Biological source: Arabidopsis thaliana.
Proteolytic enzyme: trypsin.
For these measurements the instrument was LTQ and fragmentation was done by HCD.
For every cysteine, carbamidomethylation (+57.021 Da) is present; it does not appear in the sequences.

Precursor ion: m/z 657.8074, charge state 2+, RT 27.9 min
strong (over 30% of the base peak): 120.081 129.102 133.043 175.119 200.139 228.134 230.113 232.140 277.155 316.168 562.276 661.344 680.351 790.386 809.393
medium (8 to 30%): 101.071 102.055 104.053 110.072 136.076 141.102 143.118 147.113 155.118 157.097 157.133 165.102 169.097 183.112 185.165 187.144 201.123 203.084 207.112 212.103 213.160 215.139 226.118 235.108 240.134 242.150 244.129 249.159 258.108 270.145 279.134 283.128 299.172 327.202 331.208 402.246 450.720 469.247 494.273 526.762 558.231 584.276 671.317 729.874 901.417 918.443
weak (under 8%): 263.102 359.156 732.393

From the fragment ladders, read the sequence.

The precursor ion at m/z 657.8074 carries charge 2+, so its neutral mass is 1313.600 Da.

Stepping through the y ions from the C-terminus, beginning from water plus a proton (19.018):
y1 175.119: +156.101 = R
y2 232.140: +57.021 = G
y3 331.208: +99.068 = V
y4 494.273: +163.065 = Y
y5 680.351: +186.078 = W
y6 809.393: +129.042 = E
Remainder from the last y ion to MH+: 505.21 = an unresolved gap

Result: [505.21 Da]EWYVGR, incomplete where a mass is shown.

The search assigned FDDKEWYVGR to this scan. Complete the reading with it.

- FDDK: calculated 505.217, observed 505.21
The peptide's calculated mass is 1313.604 Da.

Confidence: 99%
Peak identities: 102.055 is imm(E), 120.081 is imm(F), 136.076 is imm(Y), 175.119 is y1, 232.140 is y2, 235.108 is a2, 263.102 is b2, 331.208 is y3, 359.156 is int. DDK, 469.247 is y7^2+, 494.273 is y4, 526.762 is y8^2+, 584.276 is y9^2+, 680.351 is y5, 809.393 is y6